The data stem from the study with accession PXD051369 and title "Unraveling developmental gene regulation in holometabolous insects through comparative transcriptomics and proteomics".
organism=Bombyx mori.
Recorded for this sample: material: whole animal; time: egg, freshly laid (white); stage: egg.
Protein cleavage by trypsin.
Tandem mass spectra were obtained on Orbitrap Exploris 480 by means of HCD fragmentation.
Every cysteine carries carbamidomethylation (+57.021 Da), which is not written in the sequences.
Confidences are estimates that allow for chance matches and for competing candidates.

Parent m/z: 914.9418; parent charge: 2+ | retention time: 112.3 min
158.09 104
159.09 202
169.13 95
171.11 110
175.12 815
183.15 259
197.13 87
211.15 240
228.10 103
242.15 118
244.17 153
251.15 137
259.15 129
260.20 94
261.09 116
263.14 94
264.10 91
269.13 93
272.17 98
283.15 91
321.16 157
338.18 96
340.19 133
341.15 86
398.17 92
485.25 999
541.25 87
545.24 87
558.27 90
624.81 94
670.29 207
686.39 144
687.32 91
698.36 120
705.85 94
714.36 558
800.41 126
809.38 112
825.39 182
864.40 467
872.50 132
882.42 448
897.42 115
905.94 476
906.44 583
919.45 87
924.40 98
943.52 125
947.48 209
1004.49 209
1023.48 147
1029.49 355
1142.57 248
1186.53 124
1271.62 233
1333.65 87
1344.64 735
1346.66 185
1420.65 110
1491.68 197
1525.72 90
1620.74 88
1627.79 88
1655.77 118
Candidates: {"[Delta:H(2)C(2)]-LM[Oxidation]DRELFGPQDFYR": "85%", "something unlisted": "15%"}
PTMs: an acetaldehyde adduct on the N-terminus and oxidation on M2
Calculated mass: 1827.8614 Da
Mass error: +4.2 ppm
Cleavages seen: 9 of 13
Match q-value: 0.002
Protein: SHSP domain-containing protein (101736652, A0A8R1WFA8)
Observed mass: 1827.869 Da
Order not fixed by the main ion series: L1-D3, P9-D11
Assignments:
158.09 104 y1-NH3+
159.09 202 ?
169.13 95 ?
171.11 110 ?
175.12 815 y1+
183.15 259 ?
197.13 87 ?
211.15 240 ?
228.10 103 ?
242.15 118 ?
244.17 153 ?
251.15 137 ?
259.15 129 a2+
260.20 94 ?
261.09 116 ?
263.14 94 ?
264.10 91 ?
269.13 93 b2-H2O+
272.17 98 ?
283.15 91 ?
321.16 157 y2-NH3+
338.18 96 y2+
340.19 133 ?
341.15 86 PQD internal
398.17 92 GPQD internal
485.25 999 y3+
541.25 87 b4-NH3+
545.24 87 ?
558.27 90 b4+
624.81 94 ?
670.29 207 b5-NH3+
686.39 144 ?
687.32 91 b5+
698.36 120 ?
705.85 94 y11-NH3++
714.36 558 y11++
800.41 126 b6+
809.38 112 ?
825.39 182 y6+
864.40 467 y7-H2O+
872.50 132 ?
882.42 448 y7+
897.42 115 ?
905.94 476 parent-H2O++
906.44 583 parent-NH3++
919.45 87 ?
924.40 98 ?
943.52 125 ?
947.48 209 b7+
1004.49 209 b8+
1023.48 147 ?
1029.49 355 y8+
1142.57 248 y9+
1186.53 124 ?
1271.62 233 y10+
1333.65 87 ?
1344.64 735 b11+
1346.66 185 ?
1420.65 110 ?
1491.68 197 ?
1525.72 90 y12-NH3+
1620.74 88 ?
1627.79 88 ?
1655.77 118 ?